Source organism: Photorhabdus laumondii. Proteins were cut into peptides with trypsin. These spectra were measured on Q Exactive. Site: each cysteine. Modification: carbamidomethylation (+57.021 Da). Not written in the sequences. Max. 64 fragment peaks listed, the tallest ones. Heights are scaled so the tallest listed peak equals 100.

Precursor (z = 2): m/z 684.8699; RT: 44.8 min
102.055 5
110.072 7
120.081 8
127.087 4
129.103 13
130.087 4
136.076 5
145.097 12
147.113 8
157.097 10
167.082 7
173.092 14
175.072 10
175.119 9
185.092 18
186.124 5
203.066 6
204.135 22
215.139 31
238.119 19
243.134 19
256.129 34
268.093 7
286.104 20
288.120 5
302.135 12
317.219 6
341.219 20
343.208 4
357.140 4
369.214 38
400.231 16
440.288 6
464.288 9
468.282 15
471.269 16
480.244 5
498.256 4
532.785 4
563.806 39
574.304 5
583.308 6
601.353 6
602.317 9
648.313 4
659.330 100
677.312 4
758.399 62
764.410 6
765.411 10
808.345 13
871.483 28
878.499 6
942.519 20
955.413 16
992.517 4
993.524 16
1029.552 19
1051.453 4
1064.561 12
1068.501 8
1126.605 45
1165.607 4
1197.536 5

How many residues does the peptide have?
Its length is 14 residues.

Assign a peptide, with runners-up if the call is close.
#1 LEPSALVGMAGPAR [secure, 99%]

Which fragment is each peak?
m/z 102.06: Imm-E
m/z 129.10: int VG-CO
m/z 157.10: int VG
m/z 167.08: int PS-H2O
m/z 175.12: y1
m/z 185.09: int PS
m/z 215.14: a2
m/z 238.12: int PSA-H2O
m/z 243.13: b2
m/z 256.13: int PSA
m/z 341.22: int ALVG
m/z 343.21: y3
m/z 369.21: int PSAL
m/z 400.23: y4
m/z 468.28: int PSALV
m/z 471.27: y5
m/z 480.24: b5-H2O
m/z 498.26: b5
m/z 563.81: y12^2
m/z 659.33: y7
m/z 758.40: y8
m/z 871.48: y9
m/z 942.52: y10
m/z 1029.55: y11
m/z 1126.61: y12
Further peaks fit a co-eluting peptide: DSTADLYHFIGK (2+), giving y1 147.11, b2 203.07, y2 204.14, y3 317.22, y4 464.29, y5 601.35, y6 764.41, y8 992.52